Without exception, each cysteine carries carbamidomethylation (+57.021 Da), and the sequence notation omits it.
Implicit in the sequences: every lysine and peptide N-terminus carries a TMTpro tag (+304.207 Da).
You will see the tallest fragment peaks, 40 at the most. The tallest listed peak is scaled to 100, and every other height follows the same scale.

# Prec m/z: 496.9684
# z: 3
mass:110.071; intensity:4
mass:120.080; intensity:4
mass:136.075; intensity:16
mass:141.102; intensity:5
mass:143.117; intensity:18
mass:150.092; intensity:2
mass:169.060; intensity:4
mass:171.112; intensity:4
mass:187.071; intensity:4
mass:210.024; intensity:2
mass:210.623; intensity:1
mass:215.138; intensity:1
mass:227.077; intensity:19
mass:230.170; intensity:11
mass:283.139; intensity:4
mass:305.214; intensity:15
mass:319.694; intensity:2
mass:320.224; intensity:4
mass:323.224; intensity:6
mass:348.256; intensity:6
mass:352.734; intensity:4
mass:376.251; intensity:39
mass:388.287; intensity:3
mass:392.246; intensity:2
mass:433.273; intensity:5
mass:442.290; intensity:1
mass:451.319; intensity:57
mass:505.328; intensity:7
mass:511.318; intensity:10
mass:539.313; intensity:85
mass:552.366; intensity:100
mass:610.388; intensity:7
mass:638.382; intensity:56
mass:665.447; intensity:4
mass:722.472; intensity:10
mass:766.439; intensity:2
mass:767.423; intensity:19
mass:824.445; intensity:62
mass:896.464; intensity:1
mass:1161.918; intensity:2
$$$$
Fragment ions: 451.319 [y1] | 552.366 [y2] | 665.447 [y3] | 722.472 [y4] | 376.251 [b1] | 539.313 [b2] | 638.382 [b3] | 767.423 [b4] | 824.445 [b5] | 352.734 [y4-H2O^2] | 348.256 [a1] | 511.318 [a2] | 610.388 [a3] | 143.117 [internal-GI-CO] | 169.060 [internal-EG-H2O] | 171.112 [internal-GI] | 187.071 [internal-EG] | 215.138 [internal-IT] | 136.075 [Y immonium] | 305.214 [tag ion]
Peptide: AYVEGITK (high)
Precursor mass error: -0.7 ppm
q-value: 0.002
Measured neutral mass: 1487.883 Da
Order taken from the database: none

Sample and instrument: Digestion protease: trypsin. Instrument = Orbitrap Exploris 480. These are deconvoluted peaks, so an ion of higher charge, the precursor included, can appear at its 1+ m/z.